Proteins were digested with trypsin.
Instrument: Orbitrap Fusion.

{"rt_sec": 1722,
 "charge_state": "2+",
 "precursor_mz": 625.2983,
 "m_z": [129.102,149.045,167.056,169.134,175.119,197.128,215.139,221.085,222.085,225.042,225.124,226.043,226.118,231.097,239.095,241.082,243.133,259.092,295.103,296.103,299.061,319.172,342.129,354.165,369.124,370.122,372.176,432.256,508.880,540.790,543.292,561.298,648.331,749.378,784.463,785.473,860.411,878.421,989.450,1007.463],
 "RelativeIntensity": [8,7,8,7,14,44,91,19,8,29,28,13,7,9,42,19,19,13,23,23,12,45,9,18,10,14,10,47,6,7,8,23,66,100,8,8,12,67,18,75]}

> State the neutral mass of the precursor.
1248.582 Da, which is the difference m/z − 1.00728 multiplied by 2.

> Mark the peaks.
y7 (749.378); a2 (215.139); y9 (1007.463); y8 (878.421); y6 (648.331); y4 (432.256); y3 (319.172); b2-18 (225.124); y5 (561.298); b2 (243.133); internal-EE-18 (241.082); b3-18 (354.165); y9-18 (989.450); y1 (175.119); internal-EE (259.092); y8-18 (860.411); b3 (372.176); internal-ET (231.097); y5-18 (543.292)

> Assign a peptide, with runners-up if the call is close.
#1 ELEETSELGSR: 0.99